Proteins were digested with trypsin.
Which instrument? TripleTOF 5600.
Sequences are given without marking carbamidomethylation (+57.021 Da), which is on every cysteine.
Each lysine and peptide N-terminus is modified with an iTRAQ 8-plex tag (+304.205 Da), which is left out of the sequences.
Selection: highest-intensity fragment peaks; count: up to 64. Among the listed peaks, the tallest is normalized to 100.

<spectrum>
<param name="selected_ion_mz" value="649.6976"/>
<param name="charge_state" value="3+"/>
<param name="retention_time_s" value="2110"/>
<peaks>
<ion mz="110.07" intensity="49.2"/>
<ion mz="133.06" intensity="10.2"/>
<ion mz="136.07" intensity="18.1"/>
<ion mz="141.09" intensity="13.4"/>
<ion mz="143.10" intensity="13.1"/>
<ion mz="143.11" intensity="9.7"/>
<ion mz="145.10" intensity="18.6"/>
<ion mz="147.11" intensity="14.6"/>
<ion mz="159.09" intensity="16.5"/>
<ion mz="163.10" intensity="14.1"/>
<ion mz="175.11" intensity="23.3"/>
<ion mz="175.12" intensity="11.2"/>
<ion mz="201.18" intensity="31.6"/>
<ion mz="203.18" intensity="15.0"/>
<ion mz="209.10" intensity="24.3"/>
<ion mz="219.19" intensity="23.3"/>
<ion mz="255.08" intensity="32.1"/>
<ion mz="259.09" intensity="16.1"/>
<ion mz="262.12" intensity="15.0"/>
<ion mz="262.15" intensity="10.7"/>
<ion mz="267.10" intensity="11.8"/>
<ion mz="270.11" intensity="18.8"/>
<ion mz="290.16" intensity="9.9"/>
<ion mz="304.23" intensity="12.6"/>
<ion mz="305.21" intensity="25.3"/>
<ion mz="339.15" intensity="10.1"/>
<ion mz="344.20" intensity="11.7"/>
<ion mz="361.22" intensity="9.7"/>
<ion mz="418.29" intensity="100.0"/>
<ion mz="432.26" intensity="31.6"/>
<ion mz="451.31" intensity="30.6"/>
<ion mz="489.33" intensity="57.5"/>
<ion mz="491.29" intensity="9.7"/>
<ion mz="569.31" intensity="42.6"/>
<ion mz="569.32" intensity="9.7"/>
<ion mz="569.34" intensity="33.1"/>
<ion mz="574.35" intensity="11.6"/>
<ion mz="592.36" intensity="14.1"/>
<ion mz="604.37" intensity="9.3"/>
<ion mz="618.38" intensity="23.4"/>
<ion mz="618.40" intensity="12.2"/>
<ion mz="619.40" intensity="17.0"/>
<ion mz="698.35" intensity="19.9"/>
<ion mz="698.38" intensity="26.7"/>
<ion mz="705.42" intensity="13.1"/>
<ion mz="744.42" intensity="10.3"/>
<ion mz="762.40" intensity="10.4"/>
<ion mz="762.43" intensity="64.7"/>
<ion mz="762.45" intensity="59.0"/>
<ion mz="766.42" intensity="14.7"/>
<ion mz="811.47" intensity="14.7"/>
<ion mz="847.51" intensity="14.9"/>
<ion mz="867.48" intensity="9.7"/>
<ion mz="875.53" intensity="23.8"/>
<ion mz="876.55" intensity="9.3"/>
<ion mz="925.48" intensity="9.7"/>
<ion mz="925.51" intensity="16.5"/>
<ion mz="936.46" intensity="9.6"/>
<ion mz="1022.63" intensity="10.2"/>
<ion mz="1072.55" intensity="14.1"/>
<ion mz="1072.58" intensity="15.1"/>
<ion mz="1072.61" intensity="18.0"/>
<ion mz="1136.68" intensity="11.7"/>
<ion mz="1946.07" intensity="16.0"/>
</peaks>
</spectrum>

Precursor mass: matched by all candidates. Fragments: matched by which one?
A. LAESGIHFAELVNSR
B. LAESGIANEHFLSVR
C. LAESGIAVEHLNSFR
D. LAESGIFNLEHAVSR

D, sequence LAESGIFNLEHAVSR. Series b and y, matched ions: 8 for A, 8 for B, 7 for C and 13 for D.

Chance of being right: 0.99
Fragment ions: 262.15 y2 | 344.20 y3-NH3 | 361.22 y3 | 418.29 b1 | 432.26 y4 | 489.33 b2 | 569.31 y5 | 618.38 b3 | 698.35 y6 | 705.42 b4 | 744.42 b5-H2O | 762.43 b5 | 875.53 b6 | 925.48 y8 | 1072.55 y9